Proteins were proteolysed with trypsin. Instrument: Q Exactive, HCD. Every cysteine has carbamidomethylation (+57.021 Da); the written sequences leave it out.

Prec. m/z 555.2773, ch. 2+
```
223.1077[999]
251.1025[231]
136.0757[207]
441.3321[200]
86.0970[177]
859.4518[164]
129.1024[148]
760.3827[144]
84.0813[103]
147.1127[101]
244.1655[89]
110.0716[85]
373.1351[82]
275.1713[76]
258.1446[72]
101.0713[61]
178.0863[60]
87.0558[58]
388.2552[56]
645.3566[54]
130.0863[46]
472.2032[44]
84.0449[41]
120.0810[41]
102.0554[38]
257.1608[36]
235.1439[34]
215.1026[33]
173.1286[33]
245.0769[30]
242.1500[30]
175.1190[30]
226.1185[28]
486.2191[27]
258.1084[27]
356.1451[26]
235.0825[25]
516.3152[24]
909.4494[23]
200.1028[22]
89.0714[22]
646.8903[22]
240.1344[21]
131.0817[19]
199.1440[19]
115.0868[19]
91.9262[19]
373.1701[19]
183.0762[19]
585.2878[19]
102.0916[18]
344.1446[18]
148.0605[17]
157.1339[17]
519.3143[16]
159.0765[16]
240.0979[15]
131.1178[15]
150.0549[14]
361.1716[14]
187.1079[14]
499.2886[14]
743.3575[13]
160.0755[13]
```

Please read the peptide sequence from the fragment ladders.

The precursor has m/z 555.2773 and charge 2+, which gives a neutral mass of 1108.540 Da.

y series, C-terminal residue first, counted from water plus a proton (19.018):
y1 147.1127: +128.0949 = K
y2 275.1713: +128.0586 = Q
y3 388.2552: +113.0839 = L/I
y4 516.3152: +128.0600 = Q
y5 645.3566: +129.0414 = E
y6 760.3827: +115.0261 = D
y7 859.4518: +99.0691 = V
End of the y ladder to MH+: 250.10 = tentatively S + Y, order unknown

Combined: <gap 250.10>VDEQLQK. These steps give only the mass of each gap. I and L are not distinguished.

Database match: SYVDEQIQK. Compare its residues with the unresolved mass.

- SY: calculated 250.095, observed 250.10
Total: 1108.540 Da calculated, 1108.540 Da from the precursor.

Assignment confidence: secure
Interpreted peaks: 84.0449 imm E-H2O | 84.0813 imm K-NH3 | 86.0970 imm L/I | 101.0713 imm Q | 102.0554 imm E | 129.1024 y1-H2O | 130.0863 y1-NH3 | 136.0757 imm Y | 147.1127 y1 | 187.1079 internal-VD-CO | 215.1026 internal-VD | 223.1077 a2 | 240.0979 internal-EQ-H2O | 242.1500 internal-QI | 245.0769 internal-DE | 251.1025 b2 | 257.1608 y2-H2O | 258.1084 internal-EQ | 258.1446 y2-NH3 | 275.1713 y2 | 344.1446 internal-VDE | 373.1351 internal-DEQ | 388.2552 y3 | 472.2032 internal-VDEQ | 486.2191 internal-DEQI | 499.2886 y4-NH3 | 516.3152 y4 | 645.3566 y5 | 743.3575 y6-NH3 | 760.3827 y6 | 859.4518 y7